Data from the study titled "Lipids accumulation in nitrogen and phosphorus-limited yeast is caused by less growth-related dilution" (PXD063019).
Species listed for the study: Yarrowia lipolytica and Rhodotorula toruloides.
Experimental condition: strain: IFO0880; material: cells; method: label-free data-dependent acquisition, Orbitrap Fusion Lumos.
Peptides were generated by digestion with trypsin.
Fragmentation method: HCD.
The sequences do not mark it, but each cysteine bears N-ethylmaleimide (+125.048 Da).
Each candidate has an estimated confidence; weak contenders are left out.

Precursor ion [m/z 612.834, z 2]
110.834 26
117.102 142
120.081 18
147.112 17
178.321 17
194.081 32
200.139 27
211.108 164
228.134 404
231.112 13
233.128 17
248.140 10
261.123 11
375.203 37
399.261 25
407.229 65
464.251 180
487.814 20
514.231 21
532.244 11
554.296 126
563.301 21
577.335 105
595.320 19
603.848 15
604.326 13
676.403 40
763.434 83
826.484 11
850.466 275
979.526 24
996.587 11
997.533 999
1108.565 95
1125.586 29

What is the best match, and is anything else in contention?
1. VQFSSVLGPYK	99%

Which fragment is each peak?
y1: 147.112
y3: 407.229
y4: 464.251
y5: 577.335
y6: 676.403
y7: 763.434
y8: 850.466
y9: 997.533
y10: 1125.586
y10(2+): 563.301
b2: 228.134
b3: 375.203
y9-18: 979.526
y10-17: 1108.565
y10-18(2+): 554.296
b2-17: 211.108
b5-17: 532.244
a2: 200.139
precursor-17(2+): 604.326
PY-28 internal: 233.128
PY internal: 261.123
Imm-F: 120.081

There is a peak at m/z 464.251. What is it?
That peak, m/z 464.251, is y4: the last 4 residues (GPYK), charge 1+.

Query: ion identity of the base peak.
Assignment for m/z 997.533: y9, i.e. the last 9 residues (FSSVLGPYK), charge 1+.